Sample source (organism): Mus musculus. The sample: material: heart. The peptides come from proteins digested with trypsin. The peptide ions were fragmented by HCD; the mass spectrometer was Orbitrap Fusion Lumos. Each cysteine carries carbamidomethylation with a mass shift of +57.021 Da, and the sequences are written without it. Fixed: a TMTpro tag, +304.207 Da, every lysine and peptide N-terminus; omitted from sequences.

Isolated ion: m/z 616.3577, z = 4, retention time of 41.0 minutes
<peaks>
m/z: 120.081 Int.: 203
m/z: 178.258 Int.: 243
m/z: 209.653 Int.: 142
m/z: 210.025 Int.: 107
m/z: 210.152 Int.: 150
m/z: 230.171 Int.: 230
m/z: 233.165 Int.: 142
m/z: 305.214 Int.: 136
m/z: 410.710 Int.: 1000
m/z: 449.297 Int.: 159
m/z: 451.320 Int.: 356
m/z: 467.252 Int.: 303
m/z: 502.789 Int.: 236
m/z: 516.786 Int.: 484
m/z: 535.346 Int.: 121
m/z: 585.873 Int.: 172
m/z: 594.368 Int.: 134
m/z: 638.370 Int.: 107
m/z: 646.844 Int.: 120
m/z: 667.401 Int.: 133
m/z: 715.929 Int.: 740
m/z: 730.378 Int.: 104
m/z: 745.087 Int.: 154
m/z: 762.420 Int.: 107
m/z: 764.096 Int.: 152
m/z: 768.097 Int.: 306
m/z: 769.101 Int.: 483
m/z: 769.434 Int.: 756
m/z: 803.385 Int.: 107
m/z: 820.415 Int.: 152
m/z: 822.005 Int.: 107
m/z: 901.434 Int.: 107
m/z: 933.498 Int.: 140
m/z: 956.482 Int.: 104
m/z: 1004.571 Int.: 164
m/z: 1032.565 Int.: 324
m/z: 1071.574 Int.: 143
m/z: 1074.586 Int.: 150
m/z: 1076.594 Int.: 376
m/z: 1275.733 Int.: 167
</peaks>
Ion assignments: y_1 +K at 451.320 | y_4 2+ +GEK at 535.346 | y_5 2+ +T at 585.873 | y_6 2+ +Y at 667.401 | y_7 2+ +P at 715.929 | y_9 2+ +LV at 822.005 | b_4 at 820.415 | b_4 2+ at 410.710 | b_5 +L at 933.498 | b_5 2+ at 467.252 | b_6 +V at 1032.565 | b_6 2+ at 516.786 | b_8 2+ +PY at 646.844 | b_4-NH3 at 803.385 | a_6 at 1004.571 | tag ion at 305.214
Best match: ERDDLVPYTGEKK
Reliability: very high, 99%
Modifications: only the fixed ones | Chemical formula: C91[13C]21H183N21[15N]6O33 | Calculated monoisotopic mass: 2461.3998 Da | Explained intensity: 48% | Backbone bonds with an ion: 7 of 12 | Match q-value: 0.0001 | Protein match: Tropomodulin-4 (Tmod4, Q9JLH8) | Taxon: Mus musculus | Observed mass: 2461.402 Da | Stretches of unproven order: E1-D4, G10-K12